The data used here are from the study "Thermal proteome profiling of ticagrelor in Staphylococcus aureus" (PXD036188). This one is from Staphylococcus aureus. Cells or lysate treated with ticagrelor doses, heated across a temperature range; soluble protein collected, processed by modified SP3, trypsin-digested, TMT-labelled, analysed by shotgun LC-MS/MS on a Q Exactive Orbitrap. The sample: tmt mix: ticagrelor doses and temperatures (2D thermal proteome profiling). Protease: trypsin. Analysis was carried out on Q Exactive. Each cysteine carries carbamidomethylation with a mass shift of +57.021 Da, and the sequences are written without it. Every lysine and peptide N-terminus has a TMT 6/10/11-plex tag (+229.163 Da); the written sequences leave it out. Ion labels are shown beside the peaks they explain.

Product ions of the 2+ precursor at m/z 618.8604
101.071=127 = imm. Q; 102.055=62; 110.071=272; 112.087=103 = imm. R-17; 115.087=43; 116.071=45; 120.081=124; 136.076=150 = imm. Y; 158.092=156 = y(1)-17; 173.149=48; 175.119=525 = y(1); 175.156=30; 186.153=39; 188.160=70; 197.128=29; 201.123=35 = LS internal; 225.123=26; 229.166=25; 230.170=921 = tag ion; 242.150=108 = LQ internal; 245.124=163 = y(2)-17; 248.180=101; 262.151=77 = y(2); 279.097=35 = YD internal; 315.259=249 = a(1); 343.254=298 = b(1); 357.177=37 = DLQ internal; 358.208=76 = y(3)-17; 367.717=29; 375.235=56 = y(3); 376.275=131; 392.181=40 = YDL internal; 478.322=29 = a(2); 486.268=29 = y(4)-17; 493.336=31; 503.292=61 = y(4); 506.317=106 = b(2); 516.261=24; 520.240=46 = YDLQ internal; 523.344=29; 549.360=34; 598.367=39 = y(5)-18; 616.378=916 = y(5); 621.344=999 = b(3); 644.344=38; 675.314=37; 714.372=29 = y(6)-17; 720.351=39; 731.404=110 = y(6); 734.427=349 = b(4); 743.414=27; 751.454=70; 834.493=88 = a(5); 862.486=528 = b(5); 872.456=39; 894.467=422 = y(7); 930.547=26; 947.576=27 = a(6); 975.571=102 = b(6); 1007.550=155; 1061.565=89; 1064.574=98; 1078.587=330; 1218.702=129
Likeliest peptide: IYDLQLSR (confidence 0.99)
Mods: only the fixed ones; Chemical formula: C53[13C]4H94N13[15N]O16; Intensity explained: 76%; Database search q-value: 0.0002; Protein: TelA-like protein SAV1406 (SAV1406, P60107); Order taken from the database: none